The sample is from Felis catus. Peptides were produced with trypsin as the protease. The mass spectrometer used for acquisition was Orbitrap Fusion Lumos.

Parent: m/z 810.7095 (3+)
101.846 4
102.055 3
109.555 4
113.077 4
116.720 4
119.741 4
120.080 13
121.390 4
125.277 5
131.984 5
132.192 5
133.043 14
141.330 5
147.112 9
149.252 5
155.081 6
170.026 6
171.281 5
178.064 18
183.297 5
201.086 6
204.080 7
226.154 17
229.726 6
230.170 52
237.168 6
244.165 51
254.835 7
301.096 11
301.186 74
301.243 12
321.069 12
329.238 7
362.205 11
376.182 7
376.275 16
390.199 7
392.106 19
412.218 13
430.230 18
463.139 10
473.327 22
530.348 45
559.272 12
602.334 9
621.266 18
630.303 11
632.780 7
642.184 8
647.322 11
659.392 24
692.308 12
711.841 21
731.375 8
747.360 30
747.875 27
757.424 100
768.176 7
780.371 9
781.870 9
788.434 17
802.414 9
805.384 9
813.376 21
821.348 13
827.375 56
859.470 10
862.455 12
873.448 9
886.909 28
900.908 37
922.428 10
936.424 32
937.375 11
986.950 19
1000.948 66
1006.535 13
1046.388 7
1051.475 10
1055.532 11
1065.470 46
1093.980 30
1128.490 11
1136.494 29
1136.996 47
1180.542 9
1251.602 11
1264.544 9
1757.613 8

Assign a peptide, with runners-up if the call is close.
C[+57.0215]C[+57.0215]AAEDK[+229.1629]EAC[+57.0215]FAEEGPK[+229.1629] - 0.99

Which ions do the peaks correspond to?
102.055,Imm-E
120.080,Imm-F
133.043,a1
230.170,intact tag
237.168,y2++
321.069,b2
376.275,y1
392.106,b3
463.139,b4
473.327,y2
530.348,y3
632.780,b9++
659.392,y4
788.434,y5
859.470,y6
862.455,y11++
1006.535,y7
1055.532,y15++
1264.544,b9

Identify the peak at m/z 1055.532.
You are looking at y15++ at m/z 1055.532, which corresponds to the last 15 residues (AAEDKEACFAEEGPK), charge 2+.

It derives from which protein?
Albumin (ALB, P49064), residues 582 to 598.